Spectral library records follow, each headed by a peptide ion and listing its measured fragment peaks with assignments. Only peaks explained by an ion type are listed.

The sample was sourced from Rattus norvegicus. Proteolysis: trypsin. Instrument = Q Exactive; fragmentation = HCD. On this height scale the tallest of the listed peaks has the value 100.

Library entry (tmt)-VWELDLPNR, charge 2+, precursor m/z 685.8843
- 175.119:14 = y1
- 212.103:5 = internal-PN
- 230.170:80 = cleaved tag
- 272.135:11 = y2-NH3
- 301.242:22 = a1
- 316.128:5 = internal-WE
- 329.238:33 = b1
- 369.187:22 = y3-NH3
- 386.214:15 = y3
- 482.271:6 = y4-NH3
- 499.298:100 = y4
- 515.317:7 = b2
- 644.360:28 = b3
- 677.370:5 = precursor-NH3^2
- 727.409:5 = y6
- 757.447:5 = b4
- 856.455:5 = y7
- 872.471:92 = b5
- 985.551:15 = b6
- 1042.534:26 = y8
ID confidence: 99%